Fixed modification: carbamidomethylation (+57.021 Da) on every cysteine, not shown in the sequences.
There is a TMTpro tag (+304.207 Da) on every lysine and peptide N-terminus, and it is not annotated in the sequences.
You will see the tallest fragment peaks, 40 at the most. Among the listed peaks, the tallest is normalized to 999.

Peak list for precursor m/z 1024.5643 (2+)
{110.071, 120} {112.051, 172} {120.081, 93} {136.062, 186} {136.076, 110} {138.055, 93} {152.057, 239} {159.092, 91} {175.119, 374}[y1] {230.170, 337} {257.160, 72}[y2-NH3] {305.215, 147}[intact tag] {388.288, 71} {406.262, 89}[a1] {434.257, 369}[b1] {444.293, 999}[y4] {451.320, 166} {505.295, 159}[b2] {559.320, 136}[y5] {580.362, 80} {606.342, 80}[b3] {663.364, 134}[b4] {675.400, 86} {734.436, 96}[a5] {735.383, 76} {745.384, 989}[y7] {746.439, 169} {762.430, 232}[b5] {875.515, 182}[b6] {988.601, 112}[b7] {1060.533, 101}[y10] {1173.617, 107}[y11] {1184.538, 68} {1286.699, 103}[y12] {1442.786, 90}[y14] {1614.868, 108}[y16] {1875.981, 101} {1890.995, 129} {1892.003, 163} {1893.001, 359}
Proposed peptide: EATGVLLSIDGEDGIVR
Estimated confidence: 99%
Molecular formula: C82[13C]7H151N21[15N]2O31 | Mass error: +0.9 ppm | Matched intensity: 62% | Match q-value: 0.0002 | Protein match: Transcription elongation factor SPT5 (SUPT5H, O00267) | Protein positions: 1050-1066 | Protein's organism: Homo sapiens | Neutral mass: 2047.114 Da

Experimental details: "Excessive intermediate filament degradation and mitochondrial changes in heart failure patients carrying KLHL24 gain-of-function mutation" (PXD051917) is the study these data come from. Species sampled: Homo sapiens. Cardiomyocytes were lysed in SDS, reduced, alkylated, digested with trypsin, labelled with TMTpro, pooled and split into 20 high-pH fractions. FFPE heart tissue was digested label-free. Both were run on nanoLC C18 with Orbitrap Exploris 480 DDA. Cleavage enzyme: trypsin. Acquisition: HCD on Orbitrap Exploris 480.